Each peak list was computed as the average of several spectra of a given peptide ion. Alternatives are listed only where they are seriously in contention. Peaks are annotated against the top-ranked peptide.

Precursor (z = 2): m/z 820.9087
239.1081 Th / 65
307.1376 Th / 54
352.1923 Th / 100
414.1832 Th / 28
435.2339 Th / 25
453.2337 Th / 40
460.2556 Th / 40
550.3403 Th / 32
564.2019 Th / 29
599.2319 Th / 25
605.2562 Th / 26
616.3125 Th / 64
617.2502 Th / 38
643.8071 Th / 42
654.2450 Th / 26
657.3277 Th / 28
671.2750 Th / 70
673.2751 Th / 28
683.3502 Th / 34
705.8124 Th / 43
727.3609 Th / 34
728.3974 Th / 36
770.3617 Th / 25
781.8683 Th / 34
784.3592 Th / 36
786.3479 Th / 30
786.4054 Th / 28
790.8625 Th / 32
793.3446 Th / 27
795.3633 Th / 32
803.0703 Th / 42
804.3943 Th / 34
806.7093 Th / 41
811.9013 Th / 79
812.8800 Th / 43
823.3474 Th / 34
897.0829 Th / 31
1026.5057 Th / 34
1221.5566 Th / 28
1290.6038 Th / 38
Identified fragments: 307.1376: y2 +C[Carbamidomethyl]K, 671.2750: y5 +NSY, 784.3592: y6 +L, 770.3617: y13++, 239.1081: b2 +TH, 352.1923: b3 +L, 453.2337: b4 +T, 616.3125: b5 +Y, 654.2450: y5-NH3, 435.2339: b4-H2O, 811.9013: prec-H2O++
Suggested sequence: THLTYGALLNSYC[Carbamidomethyl]K
Probability: 99%
PTMs: carbamidomethylation on C13
Calculated monoisotopic mass: 1639.8028 Da
Matched intensity: 38%
Cleavages seen: 8 of 13
Residues whose order the peaks leave open: G6-L8, N10-Y12, C13-K14

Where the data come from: Taxon: Zea mays. Fragmentation technique: CID.